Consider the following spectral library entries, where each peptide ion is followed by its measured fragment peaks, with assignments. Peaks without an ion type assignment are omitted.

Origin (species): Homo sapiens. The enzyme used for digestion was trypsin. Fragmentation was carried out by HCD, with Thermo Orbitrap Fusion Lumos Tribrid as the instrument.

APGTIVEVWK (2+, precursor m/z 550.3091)
[84.044,11] [E-H2O immonium]
[84.080,21] [K-NH3 immonium]
[86.096,46] [L/I immonium]
[127.086,18] [internal PG-CO]
[129.102,22] [y1-H2O]
[130.086,28] [y1-NH3]
[141.102,100] [a2]
[147.112,49] [y1]
[155.081,44] [internal PG]
[159.091,55] [W immonium]
[169.096,36] [b2]
[213.159,8] [internal IV]
[226.118,9] [b3]
[229.117,16] [internal VE]
[238.118,21] [internal PGT-H2O]
[256.128,40] [internal PGT]
[286.152,9] [internal VW]
[309.155,12] [b4-H2O]
[315.180,9] [y2-H2O]
[316.165,12] [y2-NH3]
[327.166,9] [b4]
[328.186,16] [internal VEV]
[333.191,94] [y2]
[342.203,15] [internal IVE]
[369.214,15] [internal PGTI]
[371.228,10] [internal GTIV]
[432.260,43] [y3]
[441.271,10] [internal IVEV]
[443.250,10] [internal TIVE]
[457.261,9] [y8-H2O++]
[468.279,10] [internal PGTIV]
[505.786,47] [y9-H2O++]
[514.793,47] [y9++]
[561.303,33] [y4]
[597.323,21] [internal PGTIVE]
[660.371,59] [y5]
[773.454,25] [y6]
[874.503,19] [y7]
[931.524,46] [y8]
Assignment confidence: 99%

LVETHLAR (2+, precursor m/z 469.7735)
[84.044,5] [E-H2O immonium]
[86.096,100] [L/I immonium]
[102.055,4] [E immonium]
[110.071,16] [H immonium]
[112.087,3] [R-NH3 immonium]
[158.092,6] [y1-NH3]
[175.119,32] [y1]
[185.164,93] [a2]
[213.159,21] [b2]
[223.155,3] [internal HL-CO]
[229.126,6] [y2-NH3]
[239.113,8] [internal TH]
[246.155,14] [y2]
[248.653,15] [y4++]
[251.150,6] [internal HL]
[299.176,10] [y5++]
[350.145,10] [internal ETH-H2O]
[352.197,5] [internal THL]
[354.692,15] [y6-H2O++]
[359.239,21] [y3]
[363.697,7] [y6++]
[368.155,12] [internal ETH]
[404.227,4] [y7-H2O++]
[413.230,6] [y7++]
[481.239,4] [internal ETHL]
[496.298,22] [y4]
[580.313,4] [b5]
[597.344,33] [y5]
[708.374,9] [y6-H2O]
[726.386,46] [y6]
[825.452,8] [y7]
Assignment confidence: 99%

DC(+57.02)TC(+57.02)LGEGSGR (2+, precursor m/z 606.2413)
[86.096,9] [L/I immonium]
[88.039,4] [a1]
[133.043,14] [C(cam) immonium]
[175.119,15] [y1]
[232.140,6] [y2]
[248.070,7] [a2]
[262.086,6] [internal C(+57.02)T]
[276.065,31] [b2]
[376.195,34] [y4]
[505.237,12] [y5]
[562.259,100] [y6]
[675.343,33] [y7]
[835.375,32] [y8]
[936.418,20] [y9]
Assignment confidence: 99%